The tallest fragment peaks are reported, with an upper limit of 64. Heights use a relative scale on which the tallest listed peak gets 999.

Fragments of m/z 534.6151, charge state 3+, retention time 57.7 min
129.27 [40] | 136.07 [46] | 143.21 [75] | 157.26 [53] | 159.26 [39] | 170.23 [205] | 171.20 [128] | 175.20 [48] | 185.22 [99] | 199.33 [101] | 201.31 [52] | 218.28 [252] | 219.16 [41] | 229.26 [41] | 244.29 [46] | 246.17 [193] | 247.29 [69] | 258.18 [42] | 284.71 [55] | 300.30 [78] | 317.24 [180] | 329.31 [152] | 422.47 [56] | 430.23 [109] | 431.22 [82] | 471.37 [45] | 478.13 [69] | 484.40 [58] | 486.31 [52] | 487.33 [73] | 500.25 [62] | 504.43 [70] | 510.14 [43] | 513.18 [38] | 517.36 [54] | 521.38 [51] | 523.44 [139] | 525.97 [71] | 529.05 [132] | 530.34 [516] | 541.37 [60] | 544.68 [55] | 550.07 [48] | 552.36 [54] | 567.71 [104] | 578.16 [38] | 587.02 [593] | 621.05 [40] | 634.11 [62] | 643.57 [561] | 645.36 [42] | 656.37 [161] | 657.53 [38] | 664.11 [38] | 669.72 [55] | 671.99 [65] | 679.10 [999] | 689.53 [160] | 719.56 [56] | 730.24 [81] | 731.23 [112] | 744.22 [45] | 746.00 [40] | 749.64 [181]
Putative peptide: unassigned
Neutral mass: 1600.823 Da

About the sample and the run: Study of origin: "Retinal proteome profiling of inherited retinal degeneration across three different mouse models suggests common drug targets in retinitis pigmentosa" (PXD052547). Species of origin: Mus musculus. Sample details: material: retina; genotype: RhoP23H/WT heterozygous; health: retinitis pigmentosa model (autosomal dominant). The digesting enzyme was trypsin. The spectra come from Orbitrap Fusion Lumos, and fragmentation was by HCD. Expect fragment mass errors of up to 0.5 m/z.